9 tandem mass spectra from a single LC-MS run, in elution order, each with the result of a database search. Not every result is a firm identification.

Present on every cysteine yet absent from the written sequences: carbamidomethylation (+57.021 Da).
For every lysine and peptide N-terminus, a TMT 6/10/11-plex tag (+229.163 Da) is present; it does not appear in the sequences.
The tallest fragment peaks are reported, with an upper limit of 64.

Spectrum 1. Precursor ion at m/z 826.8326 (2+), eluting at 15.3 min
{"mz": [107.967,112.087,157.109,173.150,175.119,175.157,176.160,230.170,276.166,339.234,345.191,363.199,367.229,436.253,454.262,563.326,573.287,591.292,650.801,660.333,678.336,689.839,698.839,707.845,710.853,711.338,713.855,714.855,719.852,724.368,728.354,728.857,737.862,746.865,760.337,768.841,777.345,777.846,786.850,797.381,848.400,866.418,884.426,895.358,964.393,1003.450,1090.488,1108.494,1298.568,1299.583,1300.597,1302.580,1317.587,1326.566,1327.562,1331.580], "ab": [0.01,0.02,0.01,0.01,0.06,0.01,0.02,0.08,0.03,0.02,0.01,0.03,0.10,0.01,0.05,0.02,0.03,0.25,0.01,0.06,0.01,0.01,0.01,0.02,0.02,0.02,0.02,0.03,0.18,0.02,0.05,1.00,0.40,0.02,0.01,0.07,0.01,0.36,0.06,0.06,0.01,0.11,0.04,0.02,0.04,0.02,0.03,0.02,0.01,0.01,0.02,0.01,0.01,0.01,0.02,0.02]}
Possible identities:
#1 HSHS[Phospho]HS[Phospho]PMSTR - high, 95%
Formula: C58[13C]4H100N21[15N]O25P2S
Calculated monoisotopic mass: 1651.6530 Da
Peak assignments: 777.846 [p-H3PO4²⁺], 591.292 [y_5], 367.229 [b_1], 230.170 [cleaved tag], 175.119 [y_1], 454.262 [b_2], 964.393 [b_6-H3PO4], 573.287 [y_5-H2O], 276.166 [y_2], 363.199 [y_3], 339.234 [a_1], 563.326 [a_3], 112.087 [R-NH3 immonium], 895.358 [y_7], 345.191 [y_3-H2O], 436.253 [b_2-H2O], 157.109 [y_1-H2O]

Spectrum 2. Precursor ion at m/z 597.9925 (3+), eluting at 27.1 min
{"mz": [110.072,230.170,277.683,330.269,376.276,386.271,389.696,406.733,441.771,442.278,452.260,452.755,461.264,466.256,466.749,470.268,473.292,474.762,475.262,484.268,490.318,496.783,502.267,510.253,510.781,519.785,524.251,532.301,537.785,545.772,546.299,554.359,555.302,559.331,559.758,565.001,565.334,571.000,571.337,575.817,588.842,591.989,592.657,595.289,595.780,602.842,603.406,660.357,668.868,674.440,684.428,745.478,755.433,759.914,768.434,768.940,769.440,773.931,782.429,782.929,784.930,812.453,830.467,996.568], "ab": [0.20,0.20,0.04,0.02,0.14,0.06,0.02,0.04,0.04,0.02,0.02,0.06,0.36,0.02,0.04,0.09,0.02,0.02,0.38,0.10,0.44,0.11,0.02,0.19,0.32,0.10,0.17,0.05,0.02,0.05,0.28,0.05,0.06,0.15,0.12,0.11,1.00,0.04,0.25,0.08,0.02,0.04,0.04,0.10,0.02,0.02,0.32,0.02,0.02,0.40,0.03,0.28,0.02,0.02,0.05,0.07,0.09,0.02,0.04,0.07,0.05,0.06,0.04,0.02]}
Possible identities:
#1 RVS[Phospho]GSGGHAAINK - high, 90%
#2 RVSGS[Phospho]GGHAAINK - very low, 5%
Formula: C67[13C]8H129N22[15N]2O24P
Calculated monoisotopic mass: 1790.9558 Da
Peak assignments for the first candidate: 565.334 [p-H3PO4³⁺], 490.318 [y_2], 674.440 [y_4], 475.262 [b_8-H3PO4²⁺], 603.406 [y_3], 510.781 [b_9-H3PO4²⁺], 745.478 [y_5], 546.299 [b_10-H3PO4²⁺], 230.170 [cleaved tag], 110.072 [H immonium], 524.251 [b_8²⁺], 376.276 [y_1], 595.289 [b_10²⁺], 386.271 [b_1], 812.453 [b_7-H3PO4], 554.359 [b_3-H3PO4], 277.683 [b_3-H3PO4²⁺], 591.989 [p-H2O³⁺], 406.733 [b_7-H3PO4²⁺], 441.771 [y_6²⁺], 755.433 [b_6-H3PO4], 602.842 [b_11-H3PO4²⁺], 473.292 [y_2-NH3], 389.696 [b_5-H2O²⁺]

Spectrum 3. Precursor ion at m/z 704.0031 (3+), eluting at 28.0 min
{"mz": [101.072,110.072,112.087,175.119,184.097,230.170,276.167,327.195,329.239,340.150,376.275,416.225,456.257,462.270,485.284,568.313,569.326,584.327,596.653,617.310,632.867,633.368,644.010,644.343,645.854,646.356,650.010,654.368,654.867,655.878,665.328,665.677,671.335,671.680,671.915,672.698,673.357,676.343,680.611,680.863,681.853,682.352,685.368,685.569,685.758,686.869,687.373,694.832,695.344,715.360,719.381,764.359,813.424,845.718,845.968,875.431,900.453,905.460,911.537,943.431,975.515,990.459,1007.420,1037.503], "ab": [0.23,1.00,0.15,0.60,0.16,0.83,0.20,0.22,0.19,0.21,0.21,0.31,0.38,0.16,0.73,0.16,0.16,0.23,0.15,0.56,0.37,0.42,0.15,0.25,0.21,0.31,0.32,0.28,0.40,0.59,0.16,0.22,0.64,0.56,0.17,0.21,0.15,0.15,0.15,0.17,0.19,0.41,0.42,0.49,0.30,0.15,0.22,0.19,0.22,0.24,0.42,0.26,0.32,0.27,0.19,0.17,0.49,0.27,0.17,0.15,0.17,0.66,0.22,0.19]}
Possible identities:
#1 AGAGM[Oxidation]ITQHSSTAS[Phospho]PVNR - low, 55%
#2 AGAGM[Oxidation]ITQHSS[Phospho]TASPVNR - very low, 5%
#3 SQGDM[Oxidation]QDLNGNNQSVTR via the M+1 peak - very low, 5%
#4 another sequence or form - very low, 35%
Peak assignments for the first candidate: 110.072 [H immonium], 230.170 [cleaved tag], 485.284 [y_4], 671.335 [p-H3PO4³⁺], 175.119 [y_1], 900.453 [y_9-H3PO4], 813.424 [y_8-H3PO4], 101.072 [Q immonium], 1037.503 [y_10-H3PO4], 975.515 [b_8], 569.326 [b_5-CH4SO], 112.087 [R-NH3 immonium]

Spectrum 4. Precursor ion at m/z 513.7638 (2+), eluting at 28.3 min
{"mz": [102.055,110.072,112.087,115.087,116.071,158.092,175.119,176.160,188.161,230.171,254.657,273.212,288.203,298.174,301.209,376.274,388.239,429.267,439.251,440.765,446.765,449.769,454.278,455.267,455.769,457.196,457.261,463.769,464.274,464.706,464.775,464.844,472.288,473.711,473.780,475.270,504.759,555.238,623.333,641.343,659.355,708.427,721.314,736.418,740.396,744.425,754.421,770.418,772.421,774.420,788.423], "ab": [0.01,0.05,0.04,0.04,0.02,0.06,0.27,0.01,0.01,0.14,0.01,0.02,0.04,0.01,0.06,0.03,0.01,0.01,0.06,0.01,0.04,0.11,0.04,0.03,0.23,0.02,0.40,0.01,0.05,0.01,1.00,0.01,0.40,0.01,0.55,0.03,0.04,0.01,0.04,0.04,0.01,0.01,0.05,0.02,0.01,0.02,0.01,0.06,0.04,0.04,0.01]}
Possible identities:
#1 ASS[Phospho]PSLR - high, 95%
Formula: C37[13C]4H73N11[15N]O16P
Calculated monoisotopic mass: 1025.5110 Da
Peak assignments: 464.775 [p-H3PO4²⁺], 472.288 [y_4], 457.261 [b_3-H3PO4], 175.119 [y_1], 230.171 [cleaved tag], 158.092 [y_1-NH3], 301.209 [b_1], 721.314 [b_5-H2O], 641.343 [b_5-H3PO4], 504.759 [p-H2O²⁺], 288.203 [y_2], 454.278 [y_4-H2O], 112.087 [R-NH3 immonium], 273.212 [a_1], 298.174 [internal PSL], 388.239 [b_2], 555.238 [b_3]

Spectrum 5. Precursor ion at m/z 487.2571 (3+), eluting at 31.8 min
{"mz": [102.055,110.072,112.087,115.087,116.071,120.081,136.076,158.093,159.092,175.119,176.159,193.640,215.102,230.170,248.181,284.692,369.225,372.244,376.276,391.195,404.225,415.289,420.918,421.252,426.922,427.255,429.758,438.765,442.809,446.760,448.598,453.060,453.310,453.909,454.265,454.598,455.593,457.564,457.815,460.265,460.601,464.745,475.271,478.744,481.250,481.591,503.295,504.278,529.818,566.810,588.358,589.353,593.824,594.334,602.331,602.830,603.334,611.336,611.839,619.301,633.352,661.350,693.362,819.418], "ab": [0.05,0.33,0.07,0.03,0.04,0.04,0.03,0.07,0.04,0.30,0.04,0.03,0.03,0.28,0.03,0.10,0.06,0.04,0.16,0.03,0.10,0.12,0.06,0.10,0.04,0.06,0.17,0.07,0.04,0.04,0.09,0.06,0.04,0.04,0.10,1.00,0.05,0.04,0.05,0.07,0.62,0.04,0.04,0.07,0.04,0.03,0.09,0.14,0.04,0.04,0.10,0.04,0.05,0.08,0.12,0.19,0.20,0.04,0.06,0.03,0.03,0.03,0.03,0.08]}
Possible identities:
#1 SKS[Phospho]DLSER - low, 50%
#2 S[Phospho]KSDLSER - low, 50%
Peak assignments for the first candidate: 454.598 [p-H3PO4³⁺], 175.119 [y_1], 230.170 [cleaved tag], 429.758 [b_4-H3PO4²⁺], 504.278 [y_4], 594.334 [b_7-H3PO4²⁺], 478.744 [b_4²⁺], 158.093 [y_1-NH3], 112.087 [R-NH3 immonium], 102.055 [E immonium], 372.244 [b_3-H3PO4²⁺], 481.250 [p-H2O³⁺], 529.818 [b_6-H3PO4²⁺], 619.301 [y_5], 391.195 [y_3]

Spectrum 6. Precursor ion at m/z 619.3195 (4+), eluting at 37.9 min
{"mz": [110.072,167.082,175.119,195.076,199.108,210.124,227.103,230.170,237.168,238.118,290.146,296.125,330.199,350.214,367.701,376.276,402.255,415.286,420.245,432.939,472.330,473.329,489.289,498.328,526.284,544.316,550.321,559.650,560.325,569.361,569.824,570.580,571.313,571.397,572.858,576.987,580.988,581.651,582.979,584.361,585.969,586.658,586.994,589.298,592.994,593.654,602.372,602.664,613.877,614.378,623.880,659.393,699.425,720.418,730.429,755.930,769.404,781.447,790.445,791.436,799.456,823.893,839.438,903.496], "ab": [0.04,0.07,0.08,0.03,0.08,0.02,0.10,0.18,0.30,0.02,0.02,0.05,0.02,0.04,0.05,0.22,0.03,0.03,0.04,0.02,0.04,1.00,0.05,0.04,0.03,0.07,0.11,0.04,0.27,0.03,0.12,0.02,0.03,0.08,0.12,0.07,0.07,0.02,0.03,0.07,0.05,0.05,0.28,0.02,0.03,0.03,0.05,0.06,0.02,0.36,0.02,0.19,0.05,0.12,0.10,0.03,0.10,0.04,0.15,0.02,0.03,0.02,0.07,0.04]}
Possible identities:
#1 TASAVAGKT[Phospho]PDAS[Phospho]PEPK - very high, 99%
Formula: C93[13C]12H177N22[15N]3O38P2
Calculated monoisotopic mass: 2473.2475 Da
Peak assignments: 473.329 [y_2], 614.378 [b_9-H3PO4²⁺], 237.168 [y_2²⁺], 560.325 [b_4], 376.276 [y_1], 659.393 [b_5], 230.170 [cleaved tag], 572.858 [b_8²⁺], 720.418 [b_11-H3PO4²⁺], 769.404 [b_11²⁺], 227.103 [internal PE], 730.429 [b_6], 199.108 [internal PE-CO], 839.438 [b_13-H3PO4²⁺], 584.361 [y_3-H2O], 489.289 [b_3], 699.425 [y_4], 602.372 [y_3], 420.245 [y_6-H3PO4²⁺], 350.214 [y_4²⁺], 415.286 [internal GK], 755.930 [b_12-H3PO4²⁺], 526.284 [y_8-H3PO4²⁺], 402.255 [b_2]

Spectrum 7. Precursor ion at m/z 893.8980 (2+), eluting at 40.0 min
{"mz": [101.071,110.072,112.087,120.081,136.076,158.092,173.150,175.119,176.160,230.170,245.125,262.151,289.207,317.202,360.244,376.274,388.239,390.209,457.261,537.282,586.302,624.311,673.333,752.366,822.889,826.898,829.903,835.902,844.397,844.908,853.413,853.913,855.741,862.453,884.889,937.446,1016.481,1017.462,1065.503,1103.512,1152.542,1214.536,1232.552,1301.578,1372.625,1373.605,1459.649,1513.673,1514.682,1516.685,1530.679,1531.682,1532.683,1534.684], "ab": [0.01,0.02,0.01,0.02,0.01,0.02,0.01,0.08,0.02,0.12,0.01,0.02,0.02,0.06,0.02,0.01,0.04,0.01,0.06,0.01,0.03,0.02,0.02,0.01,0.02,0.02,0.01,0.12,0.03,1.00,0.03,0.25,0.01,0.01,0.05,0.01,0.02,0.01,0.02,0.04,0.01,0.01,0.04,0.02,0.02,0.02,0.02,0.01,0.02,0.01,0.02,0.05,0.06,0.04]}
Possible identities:
#1 SAS[Phospho]ESYTQSFQSR - very high, 99%
Formula: C69[13C]4H113N19[15N]O30P
Calculated monoisotopic mass: 1785.7774 Da
Peak assignments: 844.908 [p-H3PO4²⁺], 230.170 [cleaved tag], 175.119 [y_1], 317.202 [b_1], 457.261 [b_3-H3PO4], 884.889 [p-H2O²⁺], 388.239 [b_2], 1103.512 [y_9], 1232.552 [y_10], 586.302 [b_4-H3PO4], 853.413 [y_7], 1301.578 [y_11-H3PO4], 624.311 [y_5], 120.081 [F immonium], 1372.625 [y_12-H3PO4], 360.244 [a_2], 1016.481 [y_8], 673.333 [b_5-H3PO4], 158.092 [y_1-NH3], 289.207 [a_1], 1514.682 [b_12-H3PO4], 262.151 [y_2], 1065.503 [b_8-H3PO4], 136.076 [Y immonium], 101.071 [Q immonium], 390.209 [y_3], 1152.542 [b_9-H3PO4], 537.282 [y_4], 752.366 [y_6], 245.125 [y_2-NH3], 112.087 [R-NH3 immonium], 937.446 [b_7-H3PO4], 1214.536 [y_10-H2O]

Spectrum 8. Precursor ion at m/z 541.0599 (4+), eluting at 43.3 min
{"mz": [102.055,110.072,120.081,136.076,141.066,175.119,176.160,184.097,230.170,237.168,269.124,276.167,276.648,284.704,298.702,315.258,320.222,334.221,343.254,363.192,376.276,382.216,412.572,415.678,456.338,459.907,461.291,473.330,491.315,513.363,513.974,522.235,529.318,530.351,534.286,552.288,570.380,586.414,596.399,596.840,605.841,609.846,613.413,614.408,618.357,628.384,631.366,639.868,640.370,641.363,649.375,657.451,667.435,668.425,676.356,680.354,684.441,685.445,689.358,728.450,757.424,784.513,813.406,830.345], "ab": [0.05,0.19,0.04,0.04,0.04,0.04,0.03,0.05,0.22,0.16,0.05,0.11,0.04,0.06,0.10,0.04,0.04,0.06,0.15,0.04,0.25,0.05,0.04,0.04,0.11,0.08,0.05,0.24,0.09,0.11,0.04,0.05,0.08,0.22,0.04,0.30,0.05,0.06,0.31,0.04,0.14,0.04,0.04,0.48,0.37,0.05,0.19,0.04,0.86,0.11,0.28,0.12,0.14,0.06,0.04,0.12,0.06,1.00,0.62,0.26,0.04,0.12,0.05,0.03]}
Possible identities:
#1 LIGTAVPQRTS[Phospho]PTGPK - high, 90%
#2 LIGTAVPQRT[Phospho]SPTGPK - very low, 10%
Formula: C87[13C]8H164N23[15N]2O29P
Calculated monoisotopic mass: 2160.2073 Da
Peak assignments for the first candidate: 685.445 [b_5], 640.370 [y_10-H3PO4²⁺], 689.358 [y_10²⁺], 614.408 [b_4], 596.399 [b_4-H2O], 728.450 [y_5], 376.276 [y_1], 473.330 [y_2], 230.170 [cleaved tag], 530.351 [y_3], 237.168 [y_2²⁺], 343.254 [b_1], 667.435 [b_5-H2O], 680.354 [y_10-H2O²⁺], 784.513 [b_6], 657.451 [a_5], 513.363 [b_3], 456.338 [b_2], 459.907 [y_10³⁺], 586.414 [a_4], 315.258 [a_1]

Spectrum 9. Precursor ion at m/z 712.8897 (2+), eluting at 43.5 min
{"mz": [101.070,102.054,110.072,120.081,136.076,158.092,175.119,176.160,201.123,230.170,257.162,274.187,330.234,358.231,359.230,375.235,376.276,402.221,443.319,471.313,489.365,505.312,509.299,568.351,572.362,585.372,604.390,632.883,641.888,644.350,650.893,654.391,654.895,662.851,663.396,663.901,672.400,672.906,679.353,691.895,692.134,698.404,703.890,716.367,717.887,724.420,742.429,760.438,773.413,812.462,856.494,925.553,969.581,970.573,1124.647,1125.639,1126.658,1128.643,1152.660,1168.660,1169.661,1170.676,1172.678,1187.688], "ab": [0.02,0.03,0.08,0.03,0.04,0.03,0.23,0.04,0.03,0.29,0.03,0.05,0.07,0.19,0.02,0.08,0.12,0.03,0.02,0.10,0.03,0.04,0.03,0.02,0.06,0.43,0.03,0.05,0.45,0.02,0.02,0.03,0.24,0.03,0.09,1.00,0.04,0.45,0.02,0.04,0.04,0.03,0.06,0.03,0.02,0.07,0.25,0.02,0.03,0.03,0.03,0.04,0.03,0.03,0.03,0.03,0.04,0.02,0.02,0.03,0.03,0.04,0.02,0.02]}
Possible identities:
#1 QITTS[Phospho]PITVR - moderate, 80%
#2 QITT[Phospho]SPITVR - very low, 20%
Peak assignments for the first candidate: 663.901 [p-H3PO4²⁺], 585.372 [y_5], 230.170 [cleaved tag], 742.429 [b_5-H3PO4], 175.119 [y_1], 358.231 [b_1], 471.313 [b_2], 375.235 [y_3], 330.234 [a_1], 703.890 [p-H2O²⁺], 572.362 [b_3], 274.187 [y_2], 969.581 [y_9-H3PO4], 257.162 [y_2-NH3], 856.494 [y_8-H3PO4], 201.123 [internal TV], 654.391 [y_6-H3PO4], 158.092 [y_1-NH3], 101.070 [Q immonium], 568.351 [y_5-NH3], 443.319 [a_2]

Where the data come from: The sample was obtained from Mus musculus. Recorded for this sample: material: liver; extract: phosphopeptides (IMAC enrichment). For digestion, trypsin was used. Instrument: Q Exactive Plus, HCD.